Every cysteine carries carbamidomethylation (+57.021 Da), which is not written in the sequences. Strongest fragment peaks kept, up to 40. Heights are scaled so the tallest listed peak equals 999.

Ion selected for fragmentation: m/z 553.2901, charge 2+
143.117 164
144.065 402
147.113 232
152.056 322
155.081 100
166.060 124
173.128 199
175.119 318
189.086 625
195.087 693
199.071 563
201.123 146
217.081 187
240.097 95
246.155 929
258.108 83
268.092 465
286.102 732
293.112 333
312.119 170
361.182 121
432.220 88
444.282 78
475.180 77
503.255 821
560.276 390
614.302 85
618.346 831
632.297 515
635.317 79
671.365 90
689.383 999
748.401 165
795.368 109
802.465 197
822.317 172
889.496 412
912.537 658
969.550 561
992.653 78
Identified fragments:
mz,ion
147.113,y1
618.346,y5
689.383,y6
802.465,y7
889.496,y8
217.081,b2
671.365,y6-H2O
199.071,b2-H2O
286.102,b3-H2O
189.086,a2
Sequence: DTSLATEQLK (99%)
Modifications: none; Theoretical neutral mass: 1104.5663 Da; Precursor mass error: -0.6 ppm; Matched intensity: 36%; Bonds covered: 5 of 9; Organism: Caenorhabditis elegans; Order not fixed by the main ion series: D1-T2, T6-L9

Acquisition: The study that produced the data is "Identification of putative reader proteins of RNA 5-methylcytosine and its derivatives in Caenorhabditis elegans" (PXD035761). Derived from Caenorhabditis elegans. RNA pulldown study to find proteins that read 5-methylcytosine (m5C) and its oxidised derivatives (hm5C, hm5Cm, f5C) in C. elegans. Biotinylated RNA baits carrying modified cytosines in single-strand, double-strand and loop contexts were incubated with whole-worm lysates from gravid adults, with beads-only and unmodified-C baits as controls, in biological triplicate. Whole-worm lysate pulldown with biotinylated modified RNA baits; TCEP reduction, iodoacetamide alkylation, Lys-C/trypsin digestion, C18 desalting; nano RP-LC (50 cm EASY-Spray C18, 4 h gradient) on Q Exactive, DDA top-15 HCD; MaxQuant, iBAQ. Sample details: material: whole worm lysate, RNA bait pulldown; time: gravid adult; medium: NGM plates with E. coli HB101. Proteins were cut into peptides with trypsin. Acquired on Q Exactive. Fragment peaks have been charge-reduced to 1+ wherever their charge could be determined.